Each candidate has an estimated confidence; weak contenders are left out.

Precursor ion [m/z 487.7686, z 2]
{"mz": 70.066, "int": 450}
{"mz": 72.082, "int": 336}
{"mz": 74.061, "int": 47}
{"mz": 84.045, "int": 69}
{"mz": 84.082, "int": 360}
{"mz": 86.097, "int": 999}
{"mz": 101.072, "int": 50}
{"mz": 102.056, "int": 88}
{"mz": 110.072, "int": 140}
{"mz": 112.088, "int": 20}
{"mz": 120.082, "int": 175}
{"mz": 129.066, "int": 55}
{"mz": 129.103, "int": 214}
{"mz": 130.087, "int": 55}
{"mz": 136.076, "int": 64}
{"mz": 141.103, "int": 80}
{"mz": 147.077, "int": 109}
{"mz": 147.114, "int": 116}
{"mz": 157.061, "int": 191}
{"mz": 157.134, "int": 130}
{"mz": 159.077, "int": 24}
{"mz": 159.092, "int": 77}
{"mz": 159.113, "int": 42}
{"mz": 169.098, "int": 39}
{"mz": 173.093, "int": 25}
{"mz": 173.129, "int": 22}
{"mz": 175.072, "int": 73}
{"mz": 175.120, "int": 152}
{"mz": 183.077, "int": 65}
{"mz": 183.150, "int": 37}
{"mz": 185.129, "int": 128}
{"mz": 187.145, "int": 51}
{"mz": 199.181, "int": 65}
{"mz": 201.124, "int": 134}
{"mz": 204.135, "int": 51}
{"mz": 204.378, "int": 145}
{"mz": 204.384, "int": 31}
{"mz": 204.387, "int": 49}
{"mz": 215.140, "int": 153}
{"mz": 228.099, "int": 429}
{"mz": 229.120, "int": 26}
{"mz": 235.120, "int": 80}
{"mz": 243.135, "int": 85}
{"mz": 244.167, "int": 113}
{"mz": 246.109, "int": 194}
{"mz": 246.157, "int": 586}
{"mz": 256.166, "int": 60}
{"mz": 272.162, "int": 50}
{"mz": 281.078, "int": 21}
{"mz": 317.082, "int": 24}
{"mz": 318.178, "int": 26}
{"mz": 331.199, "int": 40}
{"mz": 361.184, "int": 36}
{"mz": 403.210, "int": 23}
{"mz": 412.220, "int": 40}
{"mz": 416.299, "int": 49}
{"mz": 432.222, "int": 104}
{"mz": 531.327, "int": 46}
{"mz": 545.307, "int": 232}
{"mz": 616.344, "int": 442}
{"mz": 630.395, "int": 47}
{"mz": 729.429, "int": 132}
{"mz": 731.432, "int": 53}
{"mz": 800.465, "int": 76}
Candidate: SSALAIADAR (very strong, 99%)
Chemical formula: C40H71N13O15; Matched intensity: 52%; Backbone bonds with an ion: 8 of 9; Residues whose order the peaks leave open: none
Fragment annotation: imm L/I at 86.10 | imm R-NH3 at 112.09 | a2 at 147.08 | b2-H2O at 157.06 | int AL-CO at 157.13 | int SA at 159.08 | b2 at 175.07 | y1 at 175.12 | int AL at 185.13 | b3-H2O at 228.10 | b3 at 246.11 | y2 at 246.16 | int ALA at 256.17 | int SAL at 272.16 | y3 at 361.18 | b5-H2O at 412.22 | y4 at 432.22 | y5 at 545.31 | y6 at 616.34 | y7 at 729.43 | y8 at 800.47

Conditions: enzyme=trypsin. Data acquired on Q Exactive.